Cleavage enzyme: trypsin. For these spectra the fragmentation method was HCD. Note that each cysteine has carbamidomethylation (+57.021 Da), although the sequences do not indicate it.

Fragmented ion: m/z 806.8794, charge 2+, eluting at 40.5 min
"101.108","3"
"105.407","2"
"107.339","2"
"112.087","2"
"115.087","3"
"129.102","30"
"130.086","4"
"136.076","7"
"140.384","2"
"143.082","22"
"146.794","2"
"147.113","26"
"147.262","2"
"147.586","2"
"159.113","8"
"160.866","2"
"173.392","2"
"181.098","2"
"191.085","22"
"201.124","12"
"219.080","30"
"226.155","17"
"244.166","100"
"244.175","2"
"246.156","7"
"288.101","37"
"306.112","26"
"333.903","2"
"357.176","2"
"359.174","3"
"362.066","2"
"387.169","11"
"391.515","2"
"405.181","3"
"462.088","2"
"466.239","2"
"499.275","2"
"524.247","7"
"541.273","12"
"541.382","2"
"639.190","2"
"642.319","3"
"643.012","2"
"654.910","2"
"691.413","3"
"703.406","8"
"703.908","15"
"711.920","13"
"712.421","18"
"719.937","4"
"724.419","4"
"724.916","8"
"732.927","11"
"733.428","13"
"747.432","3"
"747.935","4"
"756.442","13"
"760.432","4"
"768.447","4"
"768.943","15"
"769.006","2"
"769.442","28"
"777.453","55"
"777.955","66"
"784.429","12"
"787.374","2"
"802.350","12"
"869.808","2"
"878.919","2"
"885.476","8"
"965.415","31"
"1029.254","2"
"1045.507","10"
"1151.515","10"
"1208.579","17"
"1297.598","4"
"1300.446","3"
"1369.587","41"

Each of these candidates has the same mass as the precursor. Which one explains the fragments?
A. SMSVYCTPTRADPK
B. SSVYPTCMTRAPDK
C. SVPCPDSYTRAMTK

Option A: SMSVYCTPTRADPK. The counts of b and y ions that match are 10 for A, 1 for B and 1 for C.

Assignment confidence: confident
Ion assignments:
147.113	y1
244.166	y2
784.429	y7
885.476	y8
1045.507	y9
1208.579	y10
219.080	b2
306.112	b3
405.181	b4
1369.587	b12
129.102	y1-H2O
130.086	y1-NH3
226.155	y2-H2O
288.101	b3-H2O
387.169	b4-H2O
191.085	a2
541.273	int(PTRAD)
101.108	imm. K
112.087	imm. R-NH3
136.076	imm. Y